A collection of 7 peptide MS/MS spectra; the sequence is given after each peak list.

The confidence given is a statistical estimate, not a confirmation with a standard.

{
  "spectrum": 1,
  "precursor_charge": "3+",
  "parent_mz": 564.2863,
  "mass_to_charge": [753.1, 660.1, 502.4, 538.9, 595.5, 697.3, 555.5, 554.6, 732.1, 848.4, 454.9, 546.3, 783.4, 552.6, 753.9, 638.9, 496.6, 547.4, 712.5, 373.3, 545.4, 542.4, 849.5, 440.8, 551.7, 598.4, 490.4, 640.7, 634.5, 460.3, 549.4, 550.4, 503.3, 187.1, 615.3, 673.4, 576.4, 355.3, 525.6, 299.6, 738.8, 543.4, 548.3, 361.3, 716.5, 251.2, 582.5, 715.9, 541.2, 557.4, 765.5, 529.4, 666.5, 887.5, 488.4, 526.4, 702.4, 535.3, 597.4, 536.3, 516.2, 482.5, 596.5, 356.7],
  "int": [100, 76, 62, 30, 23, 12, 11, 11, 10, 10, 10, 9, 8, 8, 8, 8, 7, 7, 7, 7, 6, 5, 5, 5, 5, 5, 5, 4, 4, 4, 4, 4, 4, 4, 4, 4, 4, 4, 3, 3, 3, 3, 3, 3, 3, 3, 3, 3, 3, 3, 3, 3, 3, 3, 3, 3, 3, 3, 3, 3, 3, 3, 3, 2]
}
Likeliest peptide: DAWEIPRESLEFAK
Posterior probability: 90%
Annotation: 187.1: b2; 355.3: b3-18; 373.3: b3; 502.4: b4 or y12^3+; 538.9: y9^2+; 595.5: y10^2+; 615.3: b5; 660.1: y11^2+; 712.5: b6; 753.1: y12^2+

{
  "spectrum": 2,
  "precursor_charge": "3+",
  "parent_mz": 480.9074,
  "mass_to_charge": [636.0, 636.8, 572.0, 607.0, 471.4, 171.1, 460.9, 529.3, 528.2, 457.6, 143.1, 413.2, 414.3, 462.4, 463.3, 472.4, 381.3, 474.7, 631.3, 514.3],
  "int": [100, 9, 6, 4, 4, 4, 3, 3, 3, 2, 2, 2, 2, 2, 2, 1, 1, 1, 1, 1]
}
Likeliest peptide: AVGADEDLAHSSIR
Posterior probability: 90%
Annotation: 171.1: b2; 457.6: y13^3+; 572.0: y10^2+; 636.0: y12^2+

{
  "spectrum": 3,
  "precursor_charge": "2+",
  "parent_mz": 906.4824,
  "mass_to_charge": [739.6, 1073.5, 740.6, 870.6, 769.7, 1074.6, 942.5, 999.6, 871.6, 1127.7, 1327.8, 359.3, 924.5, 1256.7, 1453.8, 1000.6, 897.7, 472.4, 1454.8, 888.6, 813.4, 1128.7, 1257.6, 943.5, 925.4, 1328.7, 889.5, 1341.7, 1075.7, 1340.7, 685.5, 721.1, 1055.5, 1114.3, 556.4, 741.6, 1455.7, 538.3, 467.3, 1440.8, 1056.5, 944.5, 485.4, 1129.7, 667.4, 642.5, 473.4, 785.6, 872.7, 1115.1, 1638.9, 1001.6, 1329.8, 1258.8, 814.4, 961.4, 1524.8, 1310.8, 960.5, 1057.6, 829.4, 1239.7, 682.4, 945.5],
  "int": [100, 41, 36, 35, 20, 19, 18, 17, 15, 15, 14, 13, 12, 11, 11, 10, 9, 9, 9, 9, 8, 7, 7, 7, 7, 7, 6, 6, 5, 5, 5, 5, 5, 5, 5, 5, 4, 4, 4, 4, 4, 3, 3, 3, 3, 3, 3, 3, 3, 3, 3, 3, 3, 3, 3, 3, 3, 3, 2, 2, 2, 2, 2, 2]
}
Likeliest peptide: EIEIAEQEMPGLIALR
Posterior probability: 99%
Annotation: 359.3: y3; 467.3: b4-18; 472.4: y4; 473.4: y4 M+1; 485.4: b4; 538.3: b5-18; 556.4: b5; 642.5: y6; 667.4: b6-18; 685.5: b6; 721.1: y13^2+; 739.6: y7; 740.6: y7 M+1; 813.4: b7; 814.4: b7 M+1; 870.6: y8; 871.6: y8 M+1; 897.7: precursor-18^2+; 924.5: b8-18; 942.5: b8; 943.5: b8 M+1; 999.6: y9; 1000.6: y9 M+1; 1055.5: b9-18; 1073.5: b9; 1074.6: b9 M+1; 1127.7: y10; 1128.7: y10 M+1; 1239.7: y11-17; 1256.7: y11; 1257.6: y11 M+1; 1310.8: y12-17; 1327.8: y12; 1328.7: y12 M+1; 1340.7: b12; 1440.8: y13; 1453.8: b13; 1454.8: b13 M+1; 1524.8: b14

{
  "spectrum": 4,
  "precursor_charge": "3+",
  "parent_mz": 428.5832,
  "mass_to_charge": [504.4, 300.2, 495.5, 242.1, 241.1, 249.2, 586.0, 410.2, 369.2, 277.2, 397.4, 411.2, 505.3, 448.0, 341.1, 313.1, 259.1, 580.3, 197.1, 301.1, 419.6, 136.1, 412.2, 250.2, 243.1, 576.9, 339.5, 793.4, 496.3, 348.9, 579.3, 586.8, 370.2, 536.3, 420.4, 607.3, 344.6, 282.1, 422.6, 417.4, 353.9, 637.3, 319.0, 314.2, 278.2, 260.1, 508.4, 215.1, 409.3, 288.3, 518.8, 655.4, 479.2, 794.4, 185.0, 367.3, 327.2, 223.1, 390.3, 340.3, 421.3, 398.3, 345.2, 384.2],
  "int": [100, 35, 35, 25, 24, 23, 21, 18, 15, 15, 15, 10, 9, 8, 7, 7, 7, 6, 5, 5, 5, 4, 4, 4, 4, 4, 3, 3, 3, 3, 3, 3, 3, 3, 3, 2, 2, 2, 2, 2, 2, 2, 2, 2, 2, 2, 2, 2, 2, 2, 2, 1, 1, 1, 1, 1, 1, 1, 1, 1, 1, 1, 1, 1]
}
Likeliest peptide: LYLTPHVEAIK
Posterior probability: 99%
Annotation: 136.1: Imm-Y; 242.1: y2-18; 249.2: a2; 277.2: b2; 348.9: y6^2+; 397.4: y7^2+; 448.0: y8^2+; 495.5: y9-18^2+; 504.4: y9^2+; 586.0: y10^2+; 793.4: y7; 794.4: y7 M+1

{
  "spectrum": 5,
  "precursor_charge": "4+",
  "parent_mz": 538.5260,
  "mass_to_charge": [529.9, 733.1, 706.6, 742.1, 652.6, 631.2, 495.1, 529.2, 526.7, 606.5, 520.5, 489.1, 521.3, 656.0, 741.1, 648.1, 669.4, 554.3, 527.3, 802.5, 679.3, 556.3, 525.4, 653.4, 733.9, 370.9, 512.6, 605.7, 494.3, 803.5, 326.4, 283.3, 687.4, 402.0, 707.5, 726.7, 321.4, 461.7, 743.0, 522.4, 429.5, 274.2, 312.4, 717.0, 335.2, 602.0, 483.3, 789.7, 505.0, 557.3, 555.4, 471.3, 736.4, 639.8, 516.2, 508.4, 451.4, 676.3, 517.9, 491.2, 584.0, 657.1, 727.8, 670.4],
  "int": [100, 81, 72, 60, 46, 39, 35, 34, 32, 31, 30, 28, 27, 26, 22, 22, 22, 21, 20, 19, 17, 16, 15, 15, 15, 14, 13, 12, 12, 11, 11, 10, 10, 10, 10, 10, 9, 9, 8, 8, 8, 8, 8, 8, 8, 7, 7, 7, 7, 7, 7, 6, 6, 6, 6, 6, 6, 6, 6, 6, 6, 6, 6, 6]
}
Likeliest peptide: NKPESLATVDEQWVAQHAK
Posterior probability: 99%
Annotation: 335.2: b6^2+; 370.9: b7^2+; 483.3: y4; 495.1: y13^3+; 554.3: y5; 555.4: y5 M+1; 556.3: b5; 557.3: b5 M+1; 606.5: y10^2+; 656.0: y11^2+; 669.4: b6; 670.4: b6 M+1; 706.6: y12^2+; 741.1: b13-18^2+; 742.1: y13^2+

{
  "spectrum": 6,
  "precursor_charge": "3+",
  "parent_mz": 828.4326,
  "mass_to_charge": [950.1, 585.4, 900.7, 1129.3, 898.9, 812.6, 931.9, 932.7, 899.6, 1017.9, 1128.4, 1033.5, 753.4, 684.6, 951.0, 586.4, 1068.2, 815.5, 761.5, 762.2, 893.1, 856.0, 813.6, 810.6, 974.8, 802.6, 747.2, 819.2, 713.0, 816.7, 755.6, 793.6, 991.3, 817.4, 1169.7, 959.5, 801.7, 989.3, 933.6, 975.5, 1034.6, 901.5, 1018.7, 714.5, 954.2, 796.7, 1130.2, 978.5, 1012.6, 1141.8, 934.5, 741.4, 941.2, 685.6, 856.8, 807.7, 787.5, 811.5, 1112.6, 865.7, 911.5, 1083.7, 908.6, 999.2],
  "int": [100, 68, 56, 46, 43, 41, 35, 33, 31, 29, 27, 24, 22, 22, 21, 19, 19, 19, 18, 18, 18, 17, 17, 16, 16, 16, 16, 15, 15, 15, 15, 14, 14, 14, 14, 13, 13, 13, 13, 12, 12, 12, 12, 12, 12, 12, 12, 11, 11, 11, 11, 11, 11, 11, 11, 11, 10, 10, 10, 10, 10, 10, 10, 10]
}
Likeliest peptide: LIPNSVYFVDAMSSFGAVPLDLK
Posterior probability: 90%
Annotation: 585.4: y5; 586.4: y5 M+1; 684.6: y6; 685.6: y6 M+1; 755.6: y7; 787.5: b7; 812.6: y8; 813.6: y8 M+1; 900.7: b17^2+; 950.1: b18^2+; 959.5: y9; 1033.5: b9; 1034.6: b9 M+1; 1112.6: b21^2+; 1129.3: y21^2+

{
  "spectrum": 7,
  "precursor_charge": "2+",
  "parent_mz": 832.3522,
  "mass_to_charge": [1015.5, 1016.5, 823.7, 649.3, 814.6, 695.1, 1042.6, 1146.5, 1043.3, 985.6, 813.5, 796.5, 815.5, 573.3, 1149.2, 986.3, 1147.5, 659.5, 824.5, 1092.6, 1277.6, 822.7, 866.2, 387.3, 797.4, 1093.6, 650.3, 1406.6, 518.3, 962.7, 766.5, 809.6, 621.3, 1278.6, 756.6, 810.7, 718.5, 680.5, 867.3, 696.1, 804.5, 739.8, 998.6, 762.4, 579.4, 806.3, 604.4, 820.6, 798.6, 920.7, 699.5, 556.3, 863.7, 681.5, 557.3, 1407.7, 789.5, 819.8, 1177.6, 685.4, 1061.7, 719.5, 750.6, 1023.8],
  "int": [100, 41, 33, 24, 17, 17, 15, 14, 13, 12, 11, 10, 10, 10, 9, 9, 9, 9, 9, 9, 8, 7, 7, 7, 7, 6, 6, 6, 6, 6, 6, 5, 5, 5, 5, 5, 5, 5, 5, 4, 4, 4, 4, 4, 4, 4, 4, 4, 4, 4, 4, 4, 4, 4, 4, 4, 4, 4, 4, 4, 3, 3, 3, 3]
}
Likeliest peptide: WAEMMPEAYNMYK
Posterior probability: 99%
Annotation: 387.3: b3; 518.3: b4; 621.3: a5; 649.3: b5; 650.3: b5 M+1; 789.5: y6; 823.7: precursor-18^2+; 1015.5: y8; 1016.5: y8 M+1; 1146.5: y9; 1147.5: y9 M+1; 1277.6: y10; 1278.6: y10 M+1; 1406.6: y11; 1407.7: y11 M+1

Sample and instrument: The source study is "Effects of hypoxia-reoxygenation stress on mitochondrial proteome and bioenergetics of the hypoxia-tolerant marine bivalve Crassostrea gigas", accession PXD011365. The sample under study is from Magallana gigas. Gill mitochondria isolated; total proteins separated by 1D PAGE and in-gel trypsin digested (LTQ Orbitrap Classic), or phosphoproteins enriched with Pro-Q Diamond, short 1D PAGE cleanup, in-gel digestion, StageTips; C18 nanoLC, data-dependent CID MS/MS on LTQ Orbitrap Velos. Conditions of this sample: material: gill mitochondria; extract: phosphoprotein-enriched mitochondrial proteins. Proteins were digested with trypsin. Fragment tolerance: 0.5 m/z.